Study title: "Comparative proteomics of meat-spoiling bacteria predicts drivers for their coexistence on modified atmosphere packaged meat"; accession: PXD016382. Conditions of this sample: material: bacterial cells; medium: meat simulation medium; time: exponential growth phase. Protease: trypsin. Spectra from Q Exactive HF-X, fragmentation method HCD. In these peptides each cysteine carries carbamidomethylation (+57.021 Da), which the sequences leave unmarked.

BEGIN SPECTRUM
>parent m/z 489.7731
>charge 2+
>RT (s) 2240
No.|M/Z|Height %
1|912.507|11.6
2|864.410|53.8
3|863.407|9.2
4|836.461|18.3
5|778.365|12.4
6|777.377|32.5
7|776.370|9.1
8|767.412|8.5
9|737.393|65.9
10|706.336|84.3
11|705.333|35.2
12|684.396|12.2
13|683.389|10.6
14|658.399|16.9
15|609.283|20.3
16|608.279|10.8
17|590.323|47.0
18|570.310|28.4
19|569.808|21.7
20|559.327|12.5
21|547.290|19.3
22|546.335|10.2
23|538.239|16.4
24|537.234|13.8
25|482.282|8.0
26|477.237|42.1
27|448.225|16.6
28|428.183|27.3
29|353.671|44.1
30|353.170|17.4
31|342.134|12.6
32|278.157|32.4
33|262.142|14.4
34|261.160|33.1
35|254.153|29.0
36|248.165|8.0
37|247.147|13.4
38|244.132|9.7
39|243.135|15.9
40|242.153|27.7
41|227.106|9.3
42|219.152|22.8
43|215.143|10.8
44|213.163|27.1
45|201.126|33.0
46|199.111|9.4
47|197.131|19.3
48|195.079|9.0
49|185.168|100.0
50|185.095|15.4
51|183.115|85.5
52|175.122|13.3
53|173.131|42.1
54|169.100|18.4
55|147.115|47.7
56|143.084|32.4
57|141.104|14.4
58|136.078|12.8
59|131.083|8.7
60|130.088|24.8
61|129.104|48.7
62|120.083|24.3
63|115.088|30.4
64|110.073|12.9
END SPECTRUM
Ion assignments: 147.115 y1 | 261.160 y2 | 477.237 y4 | 590.323 y5 | 737.393 y6 | 836.461 y7 | 143.084 b2 | 242.153 b3 | 129.104 y1-18 | 130.088 y1-17 | 244.132 y2-17 | 115.088 a2 | 120.083 immonium F
Hits:
1) AAVFLSENK (very strong, 99%)
Precursor error: +13.7 ppm | Bonds covered: 6 of 8 | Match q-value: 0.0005 | Protein match: 3-oxoacyl-[acyl-carrier-protein] reductase (fabG, A0AAW8RB06) | Neutral mass: 977.532 Da